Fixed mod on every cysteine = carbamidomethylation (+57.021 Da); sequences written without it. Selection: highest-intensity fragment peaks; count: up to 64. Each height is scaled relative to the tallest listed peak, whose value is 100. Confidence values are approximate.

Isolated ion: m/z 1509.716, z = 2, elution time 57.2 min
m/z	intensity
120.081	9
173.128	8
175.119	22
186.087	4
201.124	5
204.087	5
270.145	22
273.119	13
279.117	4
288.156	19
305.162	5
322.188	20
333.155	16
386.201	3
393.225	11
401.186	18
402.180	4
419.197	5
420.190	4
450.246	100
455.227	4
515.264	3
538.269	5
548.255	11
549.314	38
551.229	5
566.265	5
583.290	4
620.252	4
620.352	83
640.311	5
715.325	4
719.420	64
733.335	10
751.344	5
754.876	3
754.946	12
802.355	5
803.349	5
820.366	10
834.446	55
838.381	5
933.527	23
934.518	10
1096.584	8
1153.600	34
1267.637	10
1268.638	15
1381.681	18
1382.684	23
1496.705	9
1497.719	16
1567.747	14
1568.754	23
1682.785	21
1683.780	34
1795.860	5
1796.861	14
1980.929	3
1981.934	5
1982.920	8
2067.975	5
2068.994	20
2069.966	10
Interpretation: SLSMFGQSISGQIDADNNGYVDVAVGAFR - high
Theoretical neutral mass: 3017.4189 Da; Bond coverage: 24 of 28; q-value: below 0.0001; Protein match: Integrin alpha-4 (ITGA4, P13612); Protein positions: 426-454; Taxon: Homo sapiens; Measured neutral mass: 3017.417 Da
Explained peaks: 120.081 (immonium F); 173.128 (a2); 175.119 (y1); 186.087 (GQ internal); 201.124 (b2); 270.145 (b3-H2O); 273.119 (GQS internal); 279.117 (MF internal); 288.156 (b3); 305.162 (y2-NH3); 322.188 (y2); 333.155 (FGQ internal); 386.201 (GQSI internal); 393.225 (y3); 401.186 (b4-H2O); 419.197 (b4); 420.190 (FGQS internal); 450.246 (y4); 538.269 (a5); 548.255 (b5-H2O); 549.314 (y5); 566.265 (b5); 620.352 (y6); 719.420 (y7); 733.335 (b7-H2O); 751.344 (b7); 820.366 (b8-H2O); 834.446 (y8); 838.381 (b8); 1096.584 (y10); 1153.600 (y11); 1267.637 (y12); 1381.681 (y13); 1382.684 (y13 13C); 1496.705 (y14); 1497.719 (y14 13C); 1567.747 (y15); 1568.754 (y15 13C); 1682.785 (y16); 1683.780 (y16 13C); 1795.860 (y17); 1980.929 (y19); 1981.934 (y19 13C); 2067.975 (y20)

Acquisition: The sample: material: SDS-PAGE gel band of immunoprecipitate; treatment: immunoprecipitation with monoclonal antibody; extract: antibody pull-down, in-gel digest. The proteins were cleaved with trypsin. The technique used to fragment the peptides was HCD.